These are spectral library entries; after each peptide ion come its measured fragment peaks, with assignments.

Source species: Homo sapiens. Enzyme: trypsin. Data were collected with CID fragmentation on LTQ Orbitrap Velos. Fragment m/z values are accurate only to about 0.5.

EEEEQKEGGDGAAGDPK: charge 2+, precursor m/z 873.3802
615.3 14 y7+
616.4 4 y7+ iso1
729.6 5
730.3 5 y8+
744.5 8 y15++
775.5 3
808.2 5
809.1 7 y16++
815.6 10
816.5 4
823.7 5
824.7 7
828.0 5
836.6 3
840.8 5
841.7 3
843.4 3
844.4 10 y10+
845.5 7
850.6 3
854.6 13
855.5 20
856.4 6
857.5 3
858.5 5
863.7 5
864.5 3
902.4 4 b7+
973.6 8 y11+
986.5 3
1101.6 6 y12+
1113.6 5 b10-H2O+
1114.4 4
1131.5 10 b10+
1132.5 5 b10+ iso1
1484.6 39 b15-H2O+
1485.6 28
1502.7 100 b15+
1503.7 51 b15+ iso1
1504.6 4
ID confidence: firm, 99%